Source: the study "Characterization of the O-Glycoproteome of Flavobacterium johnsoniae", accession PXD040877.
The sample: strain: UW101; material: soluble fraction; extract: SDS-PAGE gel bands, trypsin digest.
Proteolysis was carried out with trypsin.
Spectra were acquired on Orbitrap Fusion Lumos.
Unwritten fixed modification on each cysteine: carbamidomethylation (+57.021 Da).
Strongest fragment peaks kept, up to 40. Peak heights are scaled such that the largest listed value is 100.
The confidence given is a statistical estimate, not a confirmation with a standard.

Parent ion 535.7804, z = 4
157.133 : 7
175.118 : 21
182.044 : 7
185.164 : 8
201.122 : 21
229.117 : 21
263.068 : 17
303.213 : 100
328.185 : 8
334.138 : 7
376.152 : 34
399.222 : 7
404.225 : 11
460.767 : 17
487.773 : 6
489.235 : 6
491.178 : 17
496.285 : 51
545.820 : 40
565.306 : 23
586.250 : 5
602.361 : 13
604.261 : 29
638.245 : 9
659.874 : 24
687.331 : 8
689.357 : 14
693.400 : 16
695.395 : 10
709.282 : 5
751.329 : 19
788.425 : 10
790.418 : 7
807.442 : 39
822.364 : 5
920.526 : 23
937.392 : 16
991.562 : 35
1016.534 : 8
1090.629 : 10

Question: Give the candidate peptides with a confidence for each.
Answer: IDM(+15.99)LDFADLVALNKFDKR
Assignment confidence: 0.99

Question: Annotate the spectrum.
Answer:
175.118  y1
303.213  y2
565.306  y4
693.400  y5
807.442  y6
404.225  y6(2+)
920.526  y7
460.767  y7(2+)
991.562  y8
496.285  y8(2+)
1090.629  y9
545.820  y9(2+)
602.361  y10(2+)
659.874  y11(2+)
695.395  y12(2+)
229.117  b2
376.152  b3
489.235  b4
604.261  b5
751.329  b6
822.364  b7
937.392  b8
790.418  y6-NH3
487.773  y8-NH3(2+)
586.250  b5-H2O
687.331  b6-CH4SO
201.122  a2
263.068  int(DM(+15.99))
328.185  int(DLV)
334.138  int(DFA)
399.222  int(ADLV)
491.178  int(DM(+15.99)LD)

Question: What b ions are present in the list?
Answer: b2, b3, b4, b5, b6, b7 and b8.

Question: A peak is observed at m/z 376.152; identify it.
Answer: m/z 376.152 represents b3, namely the first 3 residues (IDM), charge 1+.

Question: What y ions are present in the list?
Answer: y1, y2, y4, y5, y6, y7, y8, y9, y10, y11 and y12.